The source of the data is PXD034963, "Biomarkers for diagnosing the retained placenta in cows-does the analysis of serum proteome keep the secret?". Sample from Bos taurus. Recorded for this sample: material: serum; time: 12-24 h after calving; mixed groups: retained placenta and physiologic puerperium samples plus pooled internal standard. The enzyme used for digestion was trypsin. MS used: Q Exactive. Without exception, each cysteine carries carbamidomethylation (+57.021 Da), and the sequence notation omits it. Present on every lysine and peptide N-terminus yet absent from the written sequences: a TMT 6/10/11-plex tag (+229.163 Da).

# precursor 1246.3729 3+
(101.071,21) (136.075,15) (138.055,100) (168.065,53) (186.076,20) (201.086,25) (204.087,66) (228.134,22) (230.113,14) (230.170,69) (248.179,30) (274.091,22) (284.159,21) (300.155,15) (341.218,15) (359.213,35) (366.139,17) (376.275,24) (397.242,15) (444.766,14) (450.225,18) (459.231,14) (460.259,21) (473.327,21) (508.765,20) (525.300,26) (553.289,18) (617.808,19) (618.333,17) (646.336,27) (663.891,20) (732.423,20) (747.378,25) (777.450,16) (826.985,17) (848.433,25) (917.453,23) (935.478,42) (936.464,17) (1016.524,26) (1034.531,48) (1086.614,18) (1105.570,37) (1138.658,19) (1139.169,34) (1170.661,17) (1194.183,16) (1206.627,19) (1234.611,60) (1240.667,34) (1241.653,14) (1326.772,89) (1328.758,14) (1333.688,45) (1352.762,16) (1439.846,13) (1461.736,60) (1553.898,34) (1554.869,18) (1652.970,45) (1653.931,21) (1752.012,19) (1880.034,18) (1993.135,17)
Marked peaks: y1 at 376.275 | y4 at 732.423 | y5++ at 444.766 | y9 at 1326.772 | y9++ at 663.891 | y10 at 1439.846 | y11 at 1553.898 | y11++ at 777.450 | y12 at 1652.970 | y12++ at 826.985 | y13 at 1752.012 | y18++ at 1138.658 | b1 at 359.213 | b2 at 460.259 | b3 at 646.336 | b4 at 747.378 | b5 at 848.433 | b7 at 1034.531 | b8 at 1105.570 | b9 at 1234.611 | b10 at 1333.688 | b11 at 1461.736 | y19-NH3++ at 1194.183 | b6-H2O at 917.453 | b7-H2O at 1016.524 | a3 at 618.333 | precursor-NH3+++ at 1240.667 | internal-AE at 201.086 | internal-VQ at 228.134 | internal-PSV at 284.159 | internal-VAE at 300.155 | internal-VLQ at 341.218 | internal-PSVL at 397.242 | internal-PSVLQ at 525.300 | imm. Q at 101.071 | tag ion at 230.170 | y18++ 13C at 1139.169
Ranked matches:
1. ETWTTSVAEVQPSVLQVVNLPLVERPVCK [fairly high, 90%]
Modified residues: only the fixed ones | Calculated mass: 3736.0639 Da | Error: +8.8 ppm | Share of listed intensity explained: 62% | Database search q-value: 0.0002 | Protein: Prothrombin (F2, P00735) | Residues: 512-540 | Taxon: Bos taurus | Precursor neutral mass: 3736.097 Da | Order taken from the database: S6-V7, P12-Q16, P21-E24, P26-C28